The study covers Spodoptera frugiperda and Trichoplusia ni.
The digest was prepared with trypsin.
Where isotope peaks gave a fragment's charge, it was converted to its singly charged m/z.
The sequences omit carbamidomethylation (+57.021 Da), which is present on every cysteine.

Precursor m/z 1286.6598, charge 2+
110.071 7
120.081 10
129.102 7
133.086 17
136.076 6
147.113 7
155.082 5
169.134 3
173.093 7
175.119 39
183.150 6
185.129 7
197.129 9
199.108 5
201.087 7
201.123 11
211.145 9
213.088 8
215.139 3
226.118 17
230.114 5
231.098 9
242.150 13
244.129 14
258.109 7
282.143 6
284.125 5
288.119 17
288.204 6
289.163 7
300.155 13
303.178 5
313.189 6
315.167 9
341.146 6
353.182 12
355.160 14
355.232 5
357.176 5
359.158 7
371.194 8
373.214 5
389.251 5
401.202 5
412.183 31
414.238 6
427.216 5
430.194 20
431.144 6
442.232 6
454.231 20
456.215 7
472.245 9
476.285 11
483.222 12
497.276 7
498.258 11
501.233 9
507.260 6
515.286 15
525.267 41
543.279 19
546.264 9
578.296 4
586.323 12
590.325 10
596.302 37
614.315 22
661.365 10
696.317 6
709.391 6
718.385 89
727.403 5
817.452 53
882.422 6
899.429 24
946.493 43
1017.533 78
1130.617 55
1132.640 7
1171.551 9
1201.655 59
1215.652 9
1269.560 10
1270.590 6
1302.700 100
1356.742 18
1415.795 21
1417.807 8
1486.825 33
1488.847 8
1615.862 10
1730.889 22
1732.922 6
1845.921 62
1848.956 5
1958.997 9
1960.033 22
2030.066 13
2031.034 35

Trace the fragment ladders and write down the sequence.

Precursor record: m/z 1286.6598 | charge 2+ | neutral mass 2571.305 Da.

y series read C-terminus first; origin at water plus a proton (19.018):
y1 175.119: +156.101 = R
y2 288.204: +113.085 = L/I
y3 389.251: +101.047 = T
y4 476.285: +87.034 = S
y5 590.325: +114.040 = N
y6 661.365: +71.040 = A
y7 718.385: +57.020 = G
y8 817.452: +99.067 = V
y9 946.493: +129.041 = E
y10 1017.533: +71.040 = A
y11 1130.617: +113.084 = L/I
y12 1201.655: +71.038 = A
y13 1302.700: +101.045 = T
y14 1415.795: +113.095 = L/I
y15 1486.825: +71.030 = A
y16 1615.862: +129.037 = E
y17 1730.889: +115.027 = D
y18 1845.921: +115.032 = D
y19 1958.997: +113.076 = L/I
From the last y ion up to MH+: 613.32 = unidentified residues

We read the b series from the N-terminus, starting from a proton (1.007):
b ion 244.129: +243.122 = a gap (could be D + K, or R + S, in either order)
b ion 430.194: +186.065 = a gap (could be W, or A + D, or E + G, in either order)
b ion 543.279: +113.085 = L/I
b ion 614.315: +71.036 = A
b ion 727.403: +113.088 = L/I

What the steps support is [gap 243.122][gap 186.065]LALDDEALTALAEVGANSTLR; they leave the rest open. I and L are not distinguished.

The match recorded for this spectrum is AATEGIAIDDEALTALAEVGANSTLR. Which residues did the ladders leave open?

243.122 Da is AAT, whose residues add up to 243.122.
186.065 Da is EG, whose residues add up to 186.064.
The whole peptide comes to 2571.303 Da, against 2571.305 measured.

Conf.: 99%
Assigned peaks:
| m/z | ion |
|---|---|
| 155.08 | int. AT-H2O |
| 173.09 | int. AT |
| 175.12 | y1 |
| 185.13 | int. IA |
| 197.13 | int. LT-H2O |
| 201.09 | int. EA |
| 213.09 | int. TE-H2O |
| 215.14 | int. LT |
| 226.12 | b3-H2O |
| 231.10 | int. TE |
| 242.15 | int. GIA |
| 244.13 | b3 |
| 282.14 | int. EGI-H2O |
| 288.12 | int. TEG |
| 288.20 | y2 |
| 300.16 | int. EGI |
| 355.16 | b4-H2O |
| 355.23 | int. GIAI |
| 357.18 | int. AEVG |
| 359.16 | int. ATEG |
| 371.19 | int. EGIA |
| 389.25 | y3 |
| 401.20 | int. TEGI |
| 412.18 | b5-H2O |
| 430.19 | b5 |
| 431.14 | int. DDEA |
| 476.29 | y4 |
| 515.29 | a6 |
| 525.27 | b6-H2O |
| 543.28 | b6 |
| 586.32 | a7 |
| 590.33 | y5 |
| 596.30 | b7-H2O |
| 614.32 | b7 |
| 661.37 | y6 |
| 709.39 | b8-H2O |
| 718.39 | y7 |
| 727.40 | b8 |
| 817.45 | y8 |
| 946.49 | y9 |
| 1017.53 | y10 |
| 1130.62 | y11 |
| 1201.66 | y12 |
| 1302.70 | y13 |
| 1415.80 | y14 |
| 1486.83 | y15 |
| 1615.86 | y16 |
| 1730.89 | y17 |
| 1845.92 | y18 |
| 1959.00 | y19 |